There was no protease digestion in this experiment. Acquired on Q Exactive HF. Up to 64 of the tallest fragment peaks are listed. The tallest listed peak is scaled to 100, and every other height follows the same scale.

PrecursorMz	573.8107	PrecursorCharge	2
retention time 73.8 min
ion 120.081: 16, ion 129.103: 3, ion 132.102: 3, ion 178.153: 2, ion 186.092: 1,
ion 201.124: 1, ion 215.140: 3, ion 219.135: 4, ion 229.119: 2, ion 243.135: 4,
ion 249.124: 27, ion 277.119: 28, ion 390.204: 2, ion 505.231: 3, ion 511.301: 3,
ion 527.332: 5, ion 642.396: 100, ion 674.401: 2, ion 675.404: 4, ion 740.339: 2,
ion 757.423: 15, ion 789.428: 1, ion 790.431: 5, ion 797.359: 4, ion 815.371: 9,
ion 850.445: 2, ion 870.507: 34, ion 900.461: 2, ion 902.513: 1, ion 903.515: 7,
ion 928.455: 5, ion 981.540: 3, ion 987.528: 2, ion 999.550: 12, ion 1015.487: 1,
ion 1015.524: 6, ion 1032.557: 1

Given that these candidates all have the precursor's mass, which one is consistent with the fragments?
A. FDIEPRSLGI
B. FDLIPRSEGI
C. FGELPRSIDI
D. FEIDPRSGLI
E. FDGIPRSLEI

D.

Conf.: 0.99
Matched peaks: 120.081 = Imm-F, 132.102 = y(1), 201.124 = internal-ID-CO, 215.140 = internal-EI-CO, 229.119 = internal-ID, 243.135 = internal-EI, 249.124 = a(2), 277.119 = b(2), 390.204 = b(3), 505.231 = b(4), 511.301 = internal-PRSGL, 527.332 = y(5)-H2O, 642.396 = y(6), 757.423 = y(7), 870.507 = y(8), 981.540 = y(9)-H2O, 987.528 = a(9), 999.550 = y(9), 1015.524 = b(9)